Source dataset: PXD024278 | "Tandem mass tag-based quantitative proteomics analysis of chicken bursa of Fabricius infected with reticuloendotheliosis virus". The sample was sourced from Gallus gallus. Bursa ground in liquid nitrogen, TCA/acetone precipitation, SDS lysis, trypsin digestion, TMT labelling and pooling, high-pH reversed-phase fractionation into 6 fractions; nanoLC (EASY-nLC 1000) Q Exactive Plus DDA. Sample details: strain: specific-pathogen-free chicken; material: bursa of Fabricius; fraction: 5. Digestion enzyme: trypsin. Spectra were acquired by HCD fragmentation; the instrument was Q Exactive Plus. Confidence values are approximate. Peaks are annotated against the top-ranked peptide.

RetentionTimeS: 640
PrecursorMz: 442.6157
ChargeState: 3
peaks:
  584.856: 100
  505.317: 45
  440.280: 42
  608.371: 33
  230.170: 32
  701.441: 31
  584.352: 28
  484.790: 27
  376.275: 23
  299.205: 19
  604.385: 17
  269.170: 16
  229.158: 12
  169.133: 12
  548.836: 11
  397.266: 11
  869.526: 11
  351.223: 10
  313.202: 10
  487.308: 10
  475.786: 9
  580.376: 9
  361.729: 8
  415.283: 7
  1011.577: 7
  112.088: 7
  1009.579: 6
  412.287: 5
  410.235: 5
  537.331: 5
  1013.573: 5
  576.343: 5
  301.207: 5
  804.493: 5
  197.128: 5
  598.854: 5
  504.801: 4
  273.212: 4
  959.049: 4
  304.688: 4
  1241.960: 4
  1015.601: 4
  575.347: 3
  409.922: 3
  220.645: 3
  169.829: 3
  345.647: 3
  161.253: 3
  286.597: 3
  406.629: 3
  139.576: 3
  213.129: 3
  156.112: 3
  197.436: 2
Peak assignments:
376.28 y1
505.32 y2
604.39 y3
701.44 y4
351.22 y4^2+
869.53 y6
301.21 b1
229.16 b2^2+
313.20 b4^2+
361.73 b5^2+
475.79 b7^2+
487.31 y2-H2O
504.80 y7-NH3^2+
440.28 b2-NH3
220.65 b2-NH3^2+
537.33 b3-NH3
269.17 b3-NH3^2+
608.37 b4-NH3
304.69 b4-NH3^2+
804.49 b6-NH3
273.21 a1
169.13 int PV-CO
197.13 int PV
112.09 R-NH3 immonium
230.17 intact tag
Peptide candidates:
  (tmt)-ARPAPVEK(tmt) | 99%
Error: +1.5 ppm
Backbone bonds with an ion: 6 of 7
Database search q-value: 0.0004
Precursor neutral mass: 1324.825 Da